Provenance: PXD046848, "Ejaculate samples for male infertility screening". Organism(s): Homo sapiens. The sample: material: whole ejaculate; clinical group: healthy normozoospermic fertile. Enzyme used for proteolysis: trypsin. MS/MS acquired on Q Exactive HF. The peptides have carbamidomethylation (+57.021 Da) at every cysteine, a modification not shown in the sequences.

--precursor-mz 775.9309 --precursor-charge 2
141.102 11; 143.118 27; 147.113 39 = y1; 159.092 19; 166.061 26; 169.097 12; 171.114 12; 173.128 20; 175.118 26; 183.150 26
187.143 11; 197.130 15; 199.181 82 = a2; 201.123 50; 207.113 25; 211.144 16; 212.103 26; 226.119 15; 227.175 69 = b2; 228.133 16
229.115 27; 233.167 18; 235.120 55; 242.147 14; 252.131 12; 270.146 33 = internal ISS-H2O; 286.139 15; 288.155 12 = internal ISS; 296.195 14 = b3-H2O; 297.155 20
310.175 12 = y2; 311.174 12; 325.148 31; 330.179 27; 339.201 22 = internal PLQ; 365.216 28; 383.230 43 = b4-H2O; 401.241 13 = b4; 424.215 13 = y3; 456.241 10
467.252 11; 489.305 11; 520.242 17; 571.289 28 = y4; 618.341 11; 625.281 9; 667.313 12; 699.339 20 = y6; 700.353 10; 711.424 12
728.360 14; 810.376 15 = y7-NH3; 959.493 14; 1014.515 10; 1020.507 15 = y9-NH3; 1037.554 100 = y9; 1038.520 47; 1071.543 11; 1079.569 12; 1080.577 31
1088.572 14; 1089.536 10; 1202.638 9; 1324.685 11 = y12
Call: LISSIPLQGAFNYK
Match confidence: firm
Modified residues: none | Formula: C73H115N17O20 | Calculated mass: 1549.8504 Da | Backbone bonds with an ion: 8 of 13 | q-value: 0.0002 | Protein: Prolactin-inducible protein (PIP, P12273) | Position in protein: 72-85 | Organism: Homo sapiens | Precursor neutral mass: 1549.847 Da | Cleavage: one end was not made by the enzyme